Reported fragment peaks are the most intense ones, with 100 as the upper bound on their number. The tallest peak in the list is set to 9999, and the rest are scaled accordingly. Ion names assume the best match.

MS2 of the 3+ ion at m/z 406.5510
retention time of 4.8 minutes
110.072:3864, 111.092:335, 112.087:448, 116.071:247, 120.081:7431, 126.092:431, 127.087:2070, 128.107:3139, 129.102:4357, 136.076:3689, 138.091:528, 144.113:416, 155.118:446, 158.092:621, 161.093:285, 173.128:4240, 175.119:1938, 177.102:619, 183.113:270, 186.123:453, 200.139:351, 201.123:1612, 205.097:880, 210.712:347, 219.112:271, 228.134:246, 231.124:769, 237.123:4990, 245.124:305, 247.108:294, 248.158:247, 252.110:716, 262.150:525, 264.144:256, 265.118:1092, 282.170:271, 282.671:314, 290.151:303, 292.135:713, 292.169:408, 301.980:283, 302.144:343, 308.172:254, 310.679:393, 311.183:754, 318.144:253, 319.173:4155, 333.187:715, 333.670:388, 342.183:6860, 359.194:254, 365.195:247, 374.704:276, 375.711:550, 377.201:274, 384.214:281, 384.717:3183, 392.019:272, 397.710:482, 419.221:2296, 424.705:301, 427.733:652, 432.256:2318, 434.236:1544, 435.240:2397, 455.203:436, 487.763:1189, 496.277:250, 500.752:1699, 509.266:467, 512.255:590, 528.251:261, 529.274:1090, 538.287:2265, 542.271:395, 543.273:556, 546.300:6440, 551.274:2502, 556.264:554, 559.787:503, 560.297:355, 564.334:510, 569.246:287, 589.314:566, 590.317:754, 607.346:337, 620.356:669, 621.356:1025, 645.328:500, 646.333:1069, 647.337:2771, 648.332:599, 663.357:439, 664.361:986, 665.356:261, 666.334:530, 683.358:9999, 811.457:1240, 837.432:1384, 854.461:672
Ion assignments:
175.119 → y1
262.150 → y2
319.173 → y3
432.256 → y4
546.300 → y5
683.358 → y6
342.183 → y6++
854.461 → y7
427.733 → y7++
509.266 → y8++
559.787 → y9++
201.123 → b2
158.092 → y1-NH3
245.124 → y2-NH3
302.144 → y3-NH3
529.274 → y5-NH3
666.334 → y6-NH3
333.670 → y6-NH3++
837.432 → y7-NH3
419.221 → y7-NH3++
500.752 → y8-NH3++
551.274 → y9-NH3++
183.113 → b2-H2O
173.128 → a2
200.139 → int NI-CO
228.134 → int NI
237.123 → int TY-CO
247.108 → int TY-H2O
252.110 → int HN
265.118 → int TY
365.195 → int HNI
110.072 → immonium H
112.087 → immonium R-NH3
136.076 → immonium Y
ID: VTYK[+43.0058]HNIGSR - 90%
Calculated mass: 1216.6313 Da; Matched intensity: 54%; Bond coverage: 9 of 9; Protein: Secreted substrate-binding protein (SCO6065, Q9X832); Residues: 82-91; Residues whose order the peaks leave open: none

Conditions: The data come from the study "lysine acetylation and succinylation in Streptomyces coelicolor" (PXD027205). The sample was obtained from Streptomyces coelicolor. Mycelium from TSB with 50 mM glucose was lysed in urea buffer with deacetylase inhibitors, TCA-precipitated and trypsin-digested. Acetyl- or succinyl-lysine peptides were enriched with antibody beads and run by nanoLC-MS/MS, data-dependent top 20, on a Q Exactive Orbitrap. Recorded for this sample: strain: M145; material: mycelium cells; medium: TSB with 50 mM glucose; time: log phase, 2 days. The peptides result from digestion with trypsin. Peptides were fragmented with HCD and the spectra were recorded on Q Exactive HF-X.